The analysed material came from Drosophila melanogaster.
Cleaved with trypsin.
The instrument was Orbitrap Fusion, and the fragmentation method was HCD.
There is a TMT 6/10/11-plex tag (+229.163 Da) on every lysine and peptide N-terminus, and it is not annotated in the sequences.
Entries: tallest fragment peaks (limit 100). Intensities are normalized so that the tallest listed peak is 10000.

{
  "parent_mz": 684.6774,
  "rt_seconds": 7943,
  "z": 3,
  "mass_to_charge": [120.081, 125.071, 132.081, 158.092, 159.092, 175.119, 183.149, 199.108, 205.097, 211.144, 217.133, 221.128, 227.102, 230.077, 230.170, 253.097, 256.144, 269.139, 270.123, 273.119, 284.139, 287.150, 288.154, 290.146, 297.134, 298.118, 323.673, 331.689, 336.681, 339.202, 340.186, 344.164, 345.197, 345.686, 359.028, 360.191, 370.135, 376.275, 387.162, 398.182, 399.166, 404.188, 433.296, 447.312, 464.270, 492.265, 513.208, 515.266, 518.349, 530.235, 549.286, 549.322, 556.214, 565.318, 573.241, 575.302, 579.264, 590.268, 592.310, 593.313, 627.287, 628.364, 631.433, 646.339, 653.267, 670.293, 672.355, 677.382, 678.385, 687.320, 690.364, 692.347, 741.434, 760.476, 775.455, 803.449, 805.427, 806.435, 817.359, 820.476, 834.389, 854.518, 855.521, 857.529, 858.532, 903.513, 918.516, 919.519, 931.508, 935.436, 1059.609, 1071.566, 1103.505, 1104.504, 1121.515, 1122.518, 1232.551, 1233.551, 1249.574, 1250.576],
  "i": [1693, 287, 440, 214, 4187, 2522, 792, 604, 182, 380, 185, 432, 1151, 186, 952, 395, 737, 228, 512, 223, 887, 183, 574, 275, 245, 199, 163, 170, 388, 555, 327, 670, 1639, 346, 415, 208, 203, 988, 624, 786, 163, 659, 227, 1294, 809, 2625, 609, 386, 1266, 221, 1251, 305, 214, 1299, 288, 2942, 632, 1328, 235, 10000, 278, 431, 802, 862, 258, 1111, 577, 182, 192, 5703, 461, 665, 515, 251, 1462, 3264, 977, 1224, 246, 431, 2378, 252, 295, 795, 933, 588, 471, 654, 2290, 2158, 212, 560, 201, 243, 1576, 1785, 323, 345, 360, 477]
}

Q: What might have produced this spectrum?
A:
1. DFTPIQWTFPWNDR	almost certain

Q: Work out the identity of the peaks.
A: 120.08 imm. F, 158.09 y1-NH3, 159.09 imm. W, 175.12 y1, 183.15 int PI-CO, 199.11 int TP, 211.14 int PI, 230.08 int ND, 230.17 whole tag, 256.14 int PW-CO, 273.12 y2-NH3, 284.14 int PW, 290.15 y2, 339.20 int PIQ, 344.16 y5++, 345.20 b1, 387.16 y3-NH3, 398.18 int PWN, 404.19 y3, 464.27 a2, 492.27 b2, 513.21 int PWND, 565.32 a3, 573.24 y4-NH3, 575.30 b3-H2O, 590.27 y4, 593.31 b3, 670.29 y5-NH3, 672.36 b4-H2O, 687.32 y5, 690.36 b4, 775.46 a5, 803.45 b5, 817.36 y6-NH3, 834.39 y6, 903.51 a6, 931.51 b6, 935.44 y7, 1103.51 y8-H2O, 1104.50 y8-H2O M+1, 1121.52 y8, 1122.52 y8 M+1, 1232.55 y9-NH3, 1233.55 y9-NH3 M+1, 1249.57 y9, 1250.58 y9 M+1
Probably mixed in: SM[Oxidation]DLLLFGAPELAAK (3+, m/z 684.06): 376.28 y1, 447.31 y2, 518.35 y3, 579.26 b3, 631.43 y4, 692.35 b4, 760.48 y5, 805.43 b5, 857.53 y6, 918.52 b6